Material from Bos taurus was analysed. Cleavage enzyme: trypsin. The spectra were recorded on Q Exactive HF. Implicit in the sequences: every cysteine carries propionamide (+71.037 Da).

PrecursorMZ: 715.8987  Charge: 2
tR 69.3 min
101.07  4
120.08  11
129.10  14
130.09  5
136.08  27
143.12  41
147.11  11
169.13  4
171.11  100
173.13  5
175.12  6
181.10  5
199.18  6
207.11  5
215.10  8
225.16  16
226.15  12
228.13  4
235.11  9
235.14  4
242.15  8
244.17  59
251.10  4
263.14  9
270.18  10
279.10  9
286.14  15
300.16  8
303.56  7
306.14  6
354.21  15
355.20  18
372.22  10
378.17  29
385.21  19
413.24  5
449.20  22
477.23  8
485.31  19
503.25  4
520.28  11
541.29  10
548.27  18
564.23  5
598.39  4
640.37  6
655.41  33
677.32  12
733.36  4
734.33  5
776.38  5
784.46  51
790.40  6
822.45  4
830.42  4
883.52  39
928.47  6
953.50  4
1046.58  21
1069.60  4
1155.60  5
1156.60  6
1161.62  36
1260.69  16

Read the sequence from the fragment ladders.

The precursor at m/z 715.8987 with charge 2+ has a neutral mass of 1429.783 Da.

y ions in order from the C-terminus, measured from water plus a proton (19.018):
y1 147.11: +128.09 = K
y2 244.17: +97.06 = P
y3 372.22: +128.05 = Q
y4 485.31: +113.09 = L/I
y5 598.39: +113.08 = L/I
y6 655.41: +57.02 = G
y7 784.46: +129.05 = E
y8 883.52: +99.06 = V
y9 1046.58: +163.06 = Y
y10 1161.62: +115.04 = D
y11 1260.69: +99.07 = V
Subtract the last y ion from the whole peptide (MH+): 170.10 = perhaps A + V, or G + L/I (order unknown)

From the N-terminus, the b series, with one proton (1.007) as its origin:
b2 171.11: +170.10 = perhaps A + V, or G + L/I (order unknown)
b3 270.18: +99.07 = V
b4 385.21: +115.03 = D
b5 548.27: +163.06 = Y
b7 776.38: +228.11 = perhaps D + L/I, or E + V, or M + P (order unknown)

From these steps alone: {170.10}VDYVEGLLQPK. I and L are not distinguished.

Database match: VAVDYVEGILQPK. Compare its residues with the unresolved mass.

170.10: VA, 170.106 by calculation
The peptide's calculated mass is 1429.782 Da.

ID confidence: confident, 99%
Matched peaks:
101.07 imm Q
129.10 y1-H2O
130.09 y1-NH3
136.08 imm Y
143.12 a2
147.11 y1
171.11 b2
215.10 internal-VD
226.15 y2-H2O
235.14 internal-YV-CO
242.15 internal-LQ
244.17 y2
251.10 internal-DY-CO
263.14 internal-YV
270.18 b3
279.10 internal-DY
286.14 internal-AVD
300.16 internal-EGI
354.21 y3-H2O
355.20 y3-NH3
372.22 y3
378.17 internal-VDY
385.21 b4
449.20 internal-AVDY
477.23 internal-VDYV
485.31 y4
520.28 a5
548.27 b5
598.39 y5
655.41 y6
776.38 b7
784.46 y7
883.52 y8
928.47 b9-H2O
1046.58 y9
1161.62 y10
1260.69 y11